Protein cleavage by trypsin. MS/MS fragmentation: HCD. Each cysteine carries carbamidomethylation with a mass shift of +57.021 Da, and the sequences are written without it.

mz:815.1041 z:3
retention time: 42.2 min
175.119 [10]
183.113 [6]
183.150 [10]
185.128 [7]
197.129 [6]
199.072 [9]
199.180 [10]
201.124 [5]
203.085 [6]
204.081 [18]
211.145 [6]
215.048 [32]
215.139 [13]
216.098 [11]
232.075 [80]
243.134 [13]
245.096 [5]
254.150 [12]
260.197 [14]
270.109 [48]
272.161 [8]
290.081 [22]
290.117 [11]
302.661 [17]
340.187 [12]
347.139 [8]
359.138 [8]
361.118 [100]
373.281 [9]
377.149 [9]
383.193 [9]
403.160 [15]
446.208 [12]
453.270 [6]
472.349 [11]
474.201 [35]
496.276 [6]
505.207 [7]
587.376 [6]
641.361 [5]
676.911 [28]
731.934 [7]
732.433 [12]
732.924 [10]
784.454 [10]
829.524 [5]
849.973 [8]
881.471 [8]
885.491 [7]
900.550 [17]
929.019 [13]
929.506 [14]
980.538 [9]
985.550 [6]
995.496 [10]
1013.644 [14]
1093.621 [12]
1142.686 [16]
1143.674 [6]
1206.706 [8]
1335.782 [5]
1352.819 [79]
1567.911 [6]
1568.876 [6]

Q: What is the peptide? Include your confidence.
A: ACEIISAMSQPIELANKDVLLK
Match confidence: very high

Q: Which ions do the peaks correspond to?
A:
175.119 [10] [?]
183.113 [6] [int IS-H2O]
183.150 [10] [int PI-CO]
185.128 [7] [int LA]
197.129 [6] [?]
199.072 [9] [?]
199.180 [10] [?]
201.124 [5] [int IS]
203.085 [6] [int AM]
204.081 [18] [a2]
211.145 [6] [int PI]
215.048 [32] [?]
215.139 [13] [int EI-CO]
216.098 [11] [int SQ]
232.075 [80] [b2]
243.134 [13] [int EI]
245.096 [5] [?]
254.150 [12] [int ISA-H2O]
260.197 [14] [y2]
270.109 [48] [?]
272.161 [8] [int ISA]
290.081 [22] [int CE]
290.117 [11] [int SAM]
302.661 [17] [?]
340.187 [12] [int PIE]
347.139 [8] [int MSQ]
359.138 [8] [?]
361.118 [100] [b3]
373.281 [9] [y3]
377.149 [9] [int SAMS]
383.193 [9] [?]
403.160 [15] [?]
446.208 [12] [a4]
453.270 [6] [int PIEL]
472.349 [11] [y4]
474.201 [35] [b4]
496.276 [6] [?]
505.207 [7] [?]
587.376 [6] [y5]
641.361 [5] [?]
676.911 [28] [y12^2+]
731.934 [7] [y13-H2O^2+]
732.433 [12] [y13-NH3^2+]
732.924 [10] [?]
784.454 [10] [y14^2+]
829.524 [5] [y7]
849.973 [8] [y15^2+]
881.471 [8] [?]
885.491 [7] [y16^2+]
900.550 [17] [y8]
929.019 [13] [y17^2+]
929.506 [14] [?]
980.538 [9] [?]
985.550 [6] [y18^2+]
995.496 [10] [?]
1013.644 [14] [y9]
1093.621 [12] [?]
1142.686 [16] [y10]
1143.674 [6] [?]
1206.706 [8] [?]
1335.782 [5] [y12-NH3]
1352.819 [79] [y12]
1567.911 [6] [y14]
1568.876 [6] [?]

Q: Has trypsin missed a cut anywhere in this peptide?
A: No cut occurred after K17, so the count is 1.